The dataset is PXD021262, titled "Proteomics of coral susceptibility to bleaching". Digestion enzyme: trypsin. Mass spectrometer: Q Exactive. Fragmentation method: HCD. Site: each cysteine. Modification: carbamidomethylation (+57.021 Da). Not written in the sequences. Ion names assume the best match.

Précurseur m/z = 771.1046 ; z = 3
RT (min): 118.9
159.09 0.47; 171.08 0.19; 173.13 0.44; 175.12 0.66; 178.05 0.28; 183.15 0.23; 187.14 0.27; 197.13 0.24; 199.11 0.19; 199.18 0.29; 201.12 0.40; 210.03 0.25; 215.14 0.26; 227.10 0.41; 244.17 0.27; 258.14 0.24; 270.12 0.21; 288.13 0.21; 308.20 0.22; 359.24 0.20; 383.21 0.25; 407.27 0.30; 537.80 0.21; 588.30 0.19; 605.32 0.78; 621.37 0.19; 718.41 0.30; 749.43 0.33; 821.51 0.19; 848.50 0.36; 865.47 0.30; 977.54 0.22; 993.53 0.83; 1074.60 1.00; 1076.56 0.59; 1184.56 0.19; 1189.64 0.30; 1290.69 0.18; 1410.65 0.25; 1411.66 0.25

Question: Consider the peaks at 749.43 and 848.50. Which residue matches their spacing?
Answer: Peak-to-peak difference 99.07; matches valine (V), residue mass 99.07.

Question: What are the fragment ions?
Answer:
| m/z | ion |
|---|---|
| 175.12 | y1 |
| 359.24 | y3 |
| 621.37 | y5 |
| 749.43 | y6 |
| 848.50 | y7 |
| 977.54 | y8 |
| 1074.60 | y9 |
| 537.80 | y9++ |
| 201.12 | b2 |
| 821.51 | b8 |
| 173.13 | a2 |
| 308.20 | int(PPL) |
| 407.27 | int(PPLV) |

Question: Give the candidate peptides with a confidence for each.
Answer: LSPPLVTLLSSEPEVQYVALR, confident, 99%

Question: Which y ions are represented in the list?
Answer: y1, y3, y5, y6, y7, y8 and y9.

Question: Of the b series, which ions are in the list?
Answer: b2 and b8.

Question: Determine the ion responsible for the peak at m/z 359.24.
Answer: Peak m/z 359.24 -> y3: the last 3 residues (ALR), charge 1+.

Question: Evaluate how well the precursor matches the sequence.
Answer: The m/z calculates to 771.1018, so the error is +3.7 ppm.